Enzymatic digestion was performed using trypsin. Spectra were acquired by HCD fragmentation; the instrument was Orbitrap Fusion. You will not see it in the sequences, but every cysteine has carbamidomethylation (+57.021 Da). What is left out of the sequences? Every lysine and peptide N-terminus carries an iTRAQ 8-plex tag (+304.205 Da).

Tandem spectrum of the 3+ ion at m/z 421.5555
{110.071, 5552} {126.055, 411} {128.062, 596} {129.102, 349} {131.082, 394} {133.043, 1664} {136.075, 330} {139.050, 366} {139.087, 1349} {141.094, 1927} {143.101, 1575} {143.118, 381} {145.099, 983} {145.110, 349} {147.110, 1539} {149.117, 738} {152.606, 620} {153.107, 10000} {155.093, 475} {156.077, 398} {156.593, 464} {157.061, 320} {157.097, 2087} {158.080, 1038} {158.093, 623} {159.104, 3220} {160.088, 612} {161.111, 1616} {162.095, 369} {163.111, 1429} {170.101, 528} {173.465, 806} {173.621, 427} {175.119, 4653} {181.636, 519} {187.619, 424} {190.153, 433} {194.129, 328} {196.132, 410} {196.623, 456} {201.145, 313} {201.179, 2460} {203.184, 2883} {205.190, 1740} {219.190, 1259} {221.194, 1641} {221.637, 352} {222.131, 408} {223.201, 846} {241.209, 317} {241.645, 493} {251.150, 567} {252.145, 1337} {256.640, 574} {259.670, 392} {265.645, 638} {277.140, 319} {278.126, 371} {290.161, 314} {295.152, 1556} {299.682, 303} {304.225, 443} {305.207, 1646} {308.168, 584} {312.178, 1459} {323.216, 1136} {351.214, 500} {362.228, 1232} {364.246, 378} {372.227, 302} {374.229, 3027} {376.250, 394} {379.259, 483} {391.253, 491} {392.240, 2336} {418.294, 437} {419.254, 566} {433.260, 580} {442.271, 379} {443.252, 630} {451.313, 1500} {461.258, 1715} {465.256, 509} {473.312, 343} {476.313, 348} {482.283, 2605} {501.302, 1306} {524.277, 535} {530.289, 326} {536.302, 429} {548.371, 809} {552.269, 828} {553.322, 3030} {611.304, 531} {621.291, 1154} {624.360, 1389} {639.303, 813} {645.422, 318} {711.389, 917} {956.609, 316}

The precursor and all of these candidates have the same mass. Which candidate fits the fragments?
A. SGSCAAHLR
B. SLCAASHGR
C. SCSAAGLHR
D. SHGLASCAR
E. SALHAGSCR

SCSAAGLHR, choice C.

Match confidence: secure, 99%
Fragment ions:
m/z 175.119: y1
m/z 312.178: y2
m/z 156.593: y2 2+
m/z 482.283: y4
m/z 241.645: y4 2+
m/z 553.322: y5
m/z 624.360: y6
m/z 711.389: y7
m/z 392.240: b1
m/z 552.269: b2
m/z 639.303: b3
m/z 158.093: y1-NH3
m/z 295.152: y2-NH3
m/z 465.256: y4-NH3
m/z 536.302: y5-NH3
m/z 621.291: b3-H2O
m/z 364.246: a1
m/z 524.277: a2
m/z 611.304: a3
m/z 110.071: immonium H
m/z 133.043: immonium C(cam)